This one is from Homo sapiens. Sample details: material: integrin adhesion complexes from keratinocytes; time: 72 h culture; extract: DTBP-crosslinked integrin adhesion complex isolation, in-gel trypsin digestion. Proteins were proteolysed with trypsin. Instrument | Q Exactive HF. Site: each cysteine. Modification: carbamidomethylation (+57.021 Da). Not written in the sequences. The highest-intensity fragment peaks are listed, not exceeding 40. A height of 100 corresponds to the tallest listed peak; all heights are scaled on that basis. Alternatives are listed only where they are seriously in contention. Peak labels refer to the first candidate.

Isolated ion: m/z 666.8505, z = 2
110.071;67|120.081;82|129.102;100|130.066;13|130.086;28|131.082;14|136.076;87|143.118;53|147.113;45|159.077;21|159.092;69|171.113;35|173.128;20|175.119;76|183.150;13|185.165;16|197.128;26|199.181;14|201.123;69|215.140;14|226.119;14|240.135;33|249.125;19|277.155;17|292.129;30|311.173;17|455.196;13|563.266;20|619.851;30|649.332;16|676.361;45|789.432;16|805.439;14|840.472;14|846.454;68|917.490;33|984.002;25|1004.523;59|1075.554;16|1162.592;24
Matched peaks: 175.119 [y1], 563.266 [y4], 789.432 [y6], 846.454 [y7], 917.490 [y8], 1004.523 [y9], 1075.554 [y10], 1162.592 [y11], 171.113 [b2], 240.135 [b3-H2O], 311.173 [b4-H2O], 143.118 [a2]
Peptide: GLSASAGLLEQMR
Probability correct: 0.99
Not ruled out: nothing close
Mods: none | Monoisotopic mass: 1331.6867 Da | Error: -0.2 ppm | Bond coverage: 8 of 12 | Protein: Laminin subunit alpha-3 (LAMA3, Q16787) | Position in protein: 1849-1861 | Organism: Homo sapiens | Neutral mass: 1331.686 Da | Cleavage: one end was not made by the enzyme | Stretches of unproven order: G1-L2, E10-M12